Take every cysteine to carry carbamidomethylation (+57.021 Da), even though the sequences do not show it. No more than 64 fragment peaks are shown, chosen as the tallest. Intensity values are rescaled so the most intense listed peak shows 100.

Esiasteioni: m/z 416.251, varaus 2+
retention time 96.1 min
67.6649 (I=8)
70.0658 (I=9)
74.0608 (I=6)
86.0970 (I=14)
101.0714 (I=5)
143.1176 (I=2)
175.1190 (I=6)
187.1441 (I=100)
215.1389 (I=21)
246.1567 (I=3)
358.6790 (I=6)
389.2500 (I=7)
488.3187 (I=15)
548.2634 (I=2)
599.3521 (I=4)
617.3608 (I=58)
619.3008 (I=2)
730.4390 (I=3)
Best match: TLEVTLR
Probability correct: 0.99
Chemical formula: C36H66N10O12
Bonds covered: 5 of 6
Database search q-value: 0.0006
Measured neutral mass: 830.487 Da
Stretches of unproven order: T5-L6
Assignments: 74.0608 -> a1, 86.0970 -> L/I immonium, 175.1190 -> y1, 187.1441 -> a2, 215.1389 -> b2, 389.2500 -> y3, 488.3187 -> y4, 599.3521 -> y5-H2O, 617.3608 -> y5, 730.4390 -> y6

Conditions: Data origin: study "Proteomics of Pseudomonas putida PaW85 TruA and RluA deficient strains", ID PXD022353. The sample material stems from Pseudomonas putida KT2440. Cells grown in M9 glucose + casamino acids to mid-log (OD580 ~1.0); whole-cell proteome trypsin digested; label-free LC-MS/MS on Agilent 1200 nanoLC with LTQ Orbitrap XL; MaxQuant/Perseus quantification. Protein digestion was performed with trypsin. Recorded on LTQ Orbitrap XL.